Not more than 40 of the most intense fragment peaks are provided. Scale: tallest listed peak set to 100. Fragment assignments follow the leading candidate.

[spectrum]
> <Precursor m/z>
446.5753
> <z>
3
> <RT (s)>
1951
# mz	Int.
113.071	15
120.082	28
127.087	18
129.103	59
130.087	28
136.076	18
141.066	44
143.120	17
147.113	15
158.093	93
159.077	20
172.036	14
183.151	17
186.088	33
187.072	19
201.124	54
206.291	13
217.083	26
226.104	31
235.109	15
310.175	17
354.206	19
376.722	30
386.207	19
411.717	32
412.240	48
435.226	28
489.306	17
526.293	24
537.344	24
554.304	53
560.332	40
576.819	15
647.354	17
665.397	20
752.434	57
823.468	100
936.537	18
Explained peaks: 147.113: y1; 310.175: y2; 537.344: y4; 665.397: y5; 752.434: y6; 376.722: y6^2; 823.468: y7; 412.240: y7^2; 936.537: y8; 526.293: y9^2; 576.819: y10^2; 186.088: b2; 129.103: y1-18; 130.087: y1-17; 158.093: a2; 141.066: internal-AS-18; 159.077: internal-AS; 217.083: internal-TD; 386.207: internal-ASQV; 136.076: Imm-Y
Match: NATDIASQVKYK
Confidence: 0.99
Mass error: +4.0 ppm | Cleavages seen: 9 of 11 | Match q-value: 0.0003 | Organism: Pogona vitticeps | Precursor neutral mass: 1336.704 Da | Order not fixed by the main ion series: N1-A2, V9-K10

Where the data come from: The study's record names Anolis carolinensis and Pogona vitticeps. The enzyme used for digestion was trypsin. Acquisition: HCD on Orbitrap Exploris 480.